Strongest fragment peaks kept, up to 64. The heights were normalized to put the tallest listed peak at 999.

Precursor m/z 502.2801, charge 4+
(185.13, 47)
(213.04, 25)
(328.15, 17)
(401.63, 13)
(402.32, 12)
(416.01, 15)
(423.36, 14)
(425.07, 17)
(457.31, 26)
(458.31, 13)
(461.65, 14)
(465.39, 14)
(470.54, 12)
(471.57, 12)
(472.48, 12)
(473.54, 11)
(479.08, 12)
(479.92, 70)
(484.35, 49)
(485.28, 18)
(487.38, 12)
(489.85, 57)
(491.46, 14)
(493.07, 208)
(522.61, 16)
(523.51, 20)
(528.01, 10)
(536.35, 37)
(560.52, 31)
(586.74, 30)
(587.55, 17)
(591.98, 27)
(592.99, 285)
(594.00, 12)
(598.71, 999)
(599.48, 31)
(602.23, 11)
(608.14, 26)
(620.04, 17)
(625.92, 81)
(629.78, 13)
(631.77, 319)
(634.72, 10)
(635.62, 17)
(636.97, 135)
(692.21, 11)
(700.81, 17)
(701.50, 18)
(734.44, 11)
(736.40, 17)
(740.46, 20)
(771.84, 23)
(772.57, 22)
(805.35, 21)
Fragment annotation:
479.92 y8++
536.35 y9++
636.97 y11++
771.84 y14++
560.52 y15+++
598.71 y16+++
631.77 y17+++
213.04 b2
625.92 y17-H2O+++
Best candidate: LVDK[Label:13C(6)15N(2)]AAQSNLIHSNK[Label:13C(6)15N(2)]ADR[Label:13C(6)15N(4)] (confident, 99%)
Modified residues: a heavy SILAC label on K4, a heavy SILAC label on K15 and a heavy SILAC label on R18
Chemical formula: C65[13C]18H142N20[15N]8O28
Error: -0.1 ppm
Matched intensity: 57%
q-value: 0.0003
Taxon: Staphylococcus aureus
Neutral mass: 2005.091 Da
Residues the ladder does not order: A5-Q7, S8-N9, I11-R18

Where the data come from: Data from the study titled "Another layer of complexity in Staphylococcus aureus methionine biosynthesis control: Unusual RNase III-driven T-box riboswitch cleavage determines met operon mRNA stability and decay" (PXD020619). Source organism: Staphylococcus aureus subsp. aureus str. Newman. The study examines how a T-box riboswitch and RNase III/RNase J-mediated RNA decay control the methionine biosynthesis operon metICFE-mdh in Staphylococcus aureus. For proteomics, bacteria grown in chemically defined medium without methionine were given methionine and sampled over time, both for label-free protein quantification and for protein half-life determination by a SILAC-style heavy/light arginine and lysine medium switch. The peptides come from proteins digested with trypsin. Frag. method: CID. The fragment scans are low resolution (about ±0.5 m/z).